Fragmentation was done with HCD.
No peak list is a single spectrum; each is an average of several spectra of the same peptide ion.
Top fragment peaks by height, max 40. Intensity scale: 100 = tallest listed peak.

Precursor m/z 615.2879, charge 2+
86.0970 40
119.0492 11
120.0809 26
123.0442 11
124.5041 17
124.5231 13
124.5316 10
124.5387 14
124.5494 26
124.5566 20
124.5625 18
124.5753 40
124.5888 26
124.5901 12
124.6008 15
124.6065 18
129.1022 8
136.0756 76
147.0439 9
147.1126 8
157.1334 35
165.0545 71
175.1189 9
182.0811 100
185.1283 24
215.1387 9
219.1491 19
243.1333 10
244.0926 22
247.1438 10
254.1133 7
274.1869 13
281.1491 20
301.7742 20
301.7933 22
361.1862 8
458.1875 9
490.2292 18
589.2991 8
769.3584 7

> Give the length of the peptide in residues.
A total of 11 residues.

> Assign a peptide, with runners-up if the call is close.
FVNEVDSSAVY [almost certain]

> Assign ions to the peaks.
182.0811: y1, 281.1491: y2, 247.1438: b2, 361.1862: b3, 490.2292: b4, 589.2991: b5, 219.1491: a2, 458.1875: NEVD internal, 120.0809: F immonium, 136.0756: Y immonium

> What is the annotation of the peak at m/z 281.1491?
For m/z 281.1491, the assignment is y2: the last 2 residues (VY), charge 1+.

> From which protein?
Gamma-glutamyl phosphate reductase (proA, P07004), residues 355 to 365.

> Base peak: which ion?
m/z 182.0811 = y1; the last residue (Y), charge 1+.

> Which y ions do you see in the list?
y1 and y2.